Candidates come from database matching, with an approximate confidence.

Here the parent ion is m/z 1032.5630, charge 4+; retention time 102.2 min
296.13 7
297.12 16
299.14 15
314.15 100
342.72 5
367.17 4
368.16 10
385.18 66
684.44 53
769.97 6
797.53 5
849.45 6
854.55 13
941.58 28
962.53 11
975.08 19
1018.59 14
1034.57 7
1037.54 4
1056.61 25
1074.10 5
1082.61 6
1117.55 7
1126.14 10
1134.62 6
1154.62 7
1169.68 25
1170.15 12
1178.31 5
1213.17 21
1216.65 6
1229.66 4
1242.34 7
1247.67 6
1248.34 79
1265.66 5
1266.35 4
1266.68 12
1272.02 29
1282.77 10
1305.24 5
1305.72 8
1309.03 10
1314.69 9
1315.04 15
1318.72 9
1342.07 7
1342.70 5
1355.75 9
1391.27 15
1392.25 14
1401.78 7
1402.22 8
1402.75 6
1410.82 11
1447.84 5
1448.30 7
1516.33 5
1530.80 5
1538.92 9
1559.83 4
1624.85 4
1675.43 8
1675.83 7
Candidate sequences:
1) NAQAPLALTESHLATLASSSQSPEAIKQLLDSGLPSLLVR (confident, 99%)
Modified residues: none
Error: -1.1 ppm
Source protein: Dual E2 ubiquitin-conjugating enzyme/E3 ubiquitin-protein ligase BIRC6 (BIRC6, Q9NR09)
Neutral mass: 4126.223 Da
Order not fixed by the main ion series: N1-Q3, P5-L6, L8-S11, H12-L13, L16-A17, P23-I26, P35-L37, L38-R40
Interpreted peaks: 296.13 is b3-H2O, 297.12 is b3-NH3, 314.15 is b3, 342.72 is y6++, 367.17 is b4-H2O, 368.16 is b4-NH3, 385.18 is b4, 684.44 is y6, 769.97 is y14++, 797.53 is y7, 854.55 is y8, 941.58 is y9, 975.08 is y18++, 1018.59 is y19++, 1037.54 is b21-H2O++, 1056.61 is y10, 1074.10 is y20-NH3++, 1082.61 is y20++, 1126.14 is y21++, 1154.62 is y33+++, 1169.68 is y11, 1178.31 is y34+++, 1213.17 is y23++, 1247.67 is b37+++, 1248.34 is y36+++, 1272.02 is y37+++, 1282.77 is y12, 1305.24 is y25++, 1355.75 is y26++, 1391.27 is y27++, 1410.82 is y13, 1516.33 is y29++, 1538.92 is y14

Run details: The sample material stems from Homo sapiens. Sample conditions: strain: HEK293; material: cell lysate; extract: GFP-Trap affinity pull-down. Protein cleavage by trypsin. Fragmentation was carried out by HCD, with Q Exactive HF-X as the instrument.